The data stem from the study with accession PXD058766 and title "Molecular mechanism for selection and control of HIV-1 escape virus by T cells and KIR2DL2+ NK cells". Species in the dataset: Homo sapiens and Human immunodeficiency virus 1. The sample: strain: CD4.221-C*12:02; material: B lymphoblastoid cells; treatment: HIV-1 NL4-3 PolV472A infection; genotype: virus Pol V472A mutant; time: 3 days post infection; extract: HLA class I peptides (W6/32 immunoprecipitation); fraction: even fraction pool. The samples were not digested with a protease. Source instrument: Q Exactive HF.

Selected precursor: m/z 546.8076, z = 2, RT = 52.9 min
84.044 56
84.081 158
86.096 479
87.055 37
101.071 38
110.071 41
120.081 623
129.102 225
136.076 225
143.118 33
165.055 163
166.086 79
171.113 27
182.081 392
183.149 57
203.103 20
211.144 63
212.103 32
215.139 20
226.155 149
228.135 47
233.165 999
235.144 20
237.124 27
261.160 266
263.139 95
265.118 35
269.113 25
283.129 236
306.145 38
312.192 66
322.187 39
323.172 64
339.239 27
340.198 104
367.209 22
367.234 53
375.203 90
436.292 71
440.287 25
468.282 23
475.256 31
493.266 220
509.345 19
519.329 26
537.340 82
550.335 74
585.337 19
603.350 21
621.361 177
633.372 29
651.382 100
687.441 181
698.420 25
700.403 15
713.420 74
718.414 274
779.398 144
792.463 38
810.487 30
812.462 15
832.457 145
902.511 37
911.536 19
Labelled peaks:
- y(1) +Y, 182.081
- y(2) +T, 283.129
- y(4) +PI, 493.266
- y(5) +K, 621.361
- y(6) +P, 718.414
- y(7) +N, 832.457
- b(2) +FI, 261.160
- b(3) +N, 375.203
- b(7), 810.487
- b(8) +T, 911.536
- y(2)-H2O, 265.118
- y(4)-H2O, 475.256
- y(5)-H2O, 603.350
- y(6)-H2O, 700.403
- b(6)-H2O(2+), 340.198
- a(2), 233.165
- int(PI-CO), 183.149
- int(PI), 211.144
- int(NP), 212.103
- int(IT), 215.139
- int(PK), 226.155
- int(IN), 228.135
- int(PIT), 312.192
- int(KPI), 339.239
- int(PKPI), 436.292
- int(KPIT), 440.287
- int(PKPIT), 537.340
- imm K-NH3, 84.081
- imm L/I, 86.096
- imm N, 87.055
- imm F, 120.081
- imm Y, 136.076
Proposed peptide: FINPKPITY (confidence 0.99)
Modifications: none; Elemental formula: C54H81N11O13; Precursor error: -0.8 ppm; Protein match: Sphingolipid delta(4)-desaturase DES1 (DEGS1, O15121); Residues: 176-184; Measured neutral mass: 1091.601 Da; Residues whose order the peaks leave open: F1-I2, P6-I7